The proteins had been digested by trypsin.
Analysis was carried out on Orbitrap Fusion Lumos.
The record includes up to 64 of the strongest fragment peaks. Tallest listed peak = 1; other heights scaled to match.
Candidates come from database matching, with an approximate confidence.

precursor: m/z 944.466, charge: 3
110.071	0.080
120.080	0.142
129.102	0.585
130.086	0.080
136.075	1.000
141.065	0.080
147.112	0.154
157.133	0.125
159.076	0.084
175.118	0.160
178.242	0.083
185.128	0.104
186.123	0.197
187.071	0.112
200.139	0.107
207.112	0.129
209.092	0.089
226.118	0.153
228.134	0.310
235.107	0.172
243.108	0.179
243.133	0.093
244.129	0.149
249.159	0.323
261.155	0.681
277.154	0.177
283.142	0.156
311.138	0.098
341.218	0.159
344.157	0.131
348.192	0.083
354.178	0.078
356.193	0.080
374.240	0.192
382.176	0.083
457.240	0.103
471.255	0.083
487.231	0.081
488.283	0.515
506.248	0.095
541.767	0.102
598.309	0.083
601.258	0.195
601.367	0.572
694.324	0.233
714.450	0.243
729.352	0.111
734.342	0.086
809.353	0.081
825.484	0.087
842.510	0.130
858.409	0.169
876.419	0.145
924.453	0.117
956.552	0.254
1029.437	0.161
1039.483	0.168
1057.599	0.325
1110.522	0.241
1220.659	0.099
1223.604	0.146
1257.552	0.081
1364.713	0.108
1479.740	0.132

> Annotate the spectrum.
147.11: y1
261.16: y2
374.24: y3
488.28: y4
601.37: y5
714.45: y6
842.51: y7
956.55: y8
1057.60: y9
1220.66: y10
1364.71: y12
1479.74: y13
187.07: b2
601.26: b6
729.35: b7
876.42: b8
1039.48: b9
1110.52: b10
1223.60: b11
734.34: b13(2+)
129.10: y1-H2O
130.09: y1-NH3
244.13: y2-NH3
471.26: y4-NH3
825.48: y7-NH3
354.18: b4-H2O
235.11: b5-NH3(2+)
858.41: b8-H2O
159.08: a2
157.13: int AL-CO
185.13: int AL
186.12: int GK
200.14: int LN-CO
228.13: int LN
243.11: int NQ
243.13: int LE
283.14: int FY-CO
311.14: int FY
341.22: int ILN
344.16: int TNQ
348.19: int YAL
356.19: int NQI
382.18: int FYA
457.24: int TNQI
120.08: imm. F
136.08: imm. Y

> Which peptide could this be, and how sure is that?
1. ADGKNDKFYALEDGSYTNQILNINK | 99%